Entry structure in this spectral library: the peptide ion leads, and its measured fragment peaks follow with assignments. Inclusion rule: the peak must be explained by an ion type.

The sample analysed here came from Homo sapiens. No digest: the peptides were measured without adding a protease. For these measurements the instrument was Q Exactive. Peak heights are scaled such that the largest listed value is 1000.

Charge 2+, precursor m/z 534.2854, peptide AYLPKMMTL
74.059:75 [imm(T)] 84.081:294 [imm(K-NH3)] 86.097:921 [imm(L/I)]
104.053:42 [imm(M)] 132.102:278 [y1+] 136.075:1000 [imm(Y)]
183.148:28 [int LP-CO] 207.112:946 [a2+] 211.143:21 [int LP]
215.139:36 [y2-H2O+] 226.154:230 [int PK] 233.149:87 [y2+]
235.107:469 [b2+] 263.087:21 [int MM] 339.238:21 [int LPK]
357.194:142 [int PKM] 470.278:32 [int LPKM] 488.235:82 [int PKMM]
589.283:68 [int PKMMT] 623.321:27 [y5+] 702.364:56 [y6-H2O+]
720.377:219 [y6+] 833.454:27 [y7+]
Chance of being right: 99%

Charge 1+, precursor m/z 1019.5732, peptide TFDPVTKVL
72.081:631 [imm(V)] 74.061:180 [a1+] 84.081:996 [imm(K-NH3)]
86.097:1000 [imm(L/I)] 120.081:488 [imm(F)] 221.128:134 [a2+]
249.123:149 [b2+] 280.165:281 [int PVT-H2O] 298.175:677 [int PVT]
311.207:123 [int VTK-H2O] 312.156:305 [int DPV] 329.218:273 [int VTK]
359.264:239 [y3+] 364.149:487 [b3+] 413.203:245 [int DPVT]
426.272:623 [int PVTK] 460.314:233 [y4+] 461.203:284 [b4+]
525.340:493 [int PVTKV] 532.279:108 [a5+] 560.273:224 [b5+]
643.308:108 [b6-H2O+] 656.431:364 [y6+] 661.319:241 [b6+]
870.475:115 [b8-H2O+] 888.476:174 [b8+]
Chance of being right: 99%